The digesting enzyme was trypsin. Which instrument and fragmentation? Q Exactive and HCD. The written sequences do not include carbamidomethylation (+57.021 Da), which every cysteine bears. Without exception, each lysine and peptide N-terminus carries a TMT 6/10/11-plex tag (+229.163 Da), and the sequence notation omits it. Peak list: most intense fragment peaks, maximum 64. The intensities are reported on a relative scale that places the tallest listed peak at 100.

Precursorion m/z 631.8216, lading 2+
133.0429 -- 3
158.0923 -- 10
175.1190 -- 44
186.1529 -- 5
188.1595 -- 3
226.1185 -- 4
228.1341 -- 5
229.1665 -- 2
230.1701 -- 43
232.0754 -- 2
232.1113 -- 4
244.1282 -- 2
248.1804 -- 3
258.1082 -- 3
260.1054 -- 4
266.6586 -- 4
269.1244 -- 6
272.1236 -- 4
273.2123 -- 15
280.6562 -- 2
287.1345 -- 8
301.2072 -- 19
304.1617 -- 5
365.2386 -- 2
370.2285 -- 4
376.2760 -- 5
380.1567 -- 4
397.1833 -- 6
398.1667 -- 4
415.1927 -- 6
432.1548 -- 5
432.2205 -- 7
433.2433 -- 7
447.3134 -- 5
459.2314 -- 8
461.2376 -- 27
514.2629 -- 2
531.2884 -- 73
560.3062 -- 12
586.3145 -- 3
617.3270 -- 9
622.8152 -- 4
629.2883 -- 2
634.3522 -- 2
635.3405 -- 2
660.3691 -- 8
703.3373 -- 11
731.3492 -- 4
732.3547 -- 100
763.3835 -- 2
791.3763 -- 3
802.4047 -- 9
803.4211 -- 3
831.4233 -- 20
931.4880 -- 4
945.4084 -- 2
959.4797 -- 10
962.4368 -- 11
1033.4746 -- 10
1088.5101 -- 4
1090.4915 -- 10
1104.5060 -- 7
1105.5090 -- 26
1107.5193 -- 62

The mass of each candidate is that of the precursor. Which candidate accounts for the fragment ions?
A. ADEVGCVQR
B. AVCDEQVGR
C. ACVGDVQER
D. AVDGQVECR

Selected: C, ACVGDVQER. Count the b and y ions that match: 4 for A, 6 for B, 14 for C and 4 for D.

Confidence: near certain
Fragment matches: 175.12 y1, 304.16 y2, 432.22 y3, 531.29 y4, 703.34 y6, 802.40 y7, 962.44 y8, 301.21 b1, 461.24 b2, 560.31 b3, 617.33 b4, 732.35 b5, 831.42 b6, 959.48 b7, 158.09 y1-NH3, 287.13 y2-NH3, 415.19 y3-NH3, 514.26 y4-NH3, 629.29 y5-NH3, 945.41 y8-NH3, 273.21 a1, 433.24 a2, 931.49 a7, 622.82 precursor-H2O++, 228.13 int. VQ, 232.11 int. CV-CO, 258.11 int. QE, 260.11 int. CV, 272.12 int. VGD, 432.15 int. CVGD, 133.04 imm. C(cam), 230.17 intact tag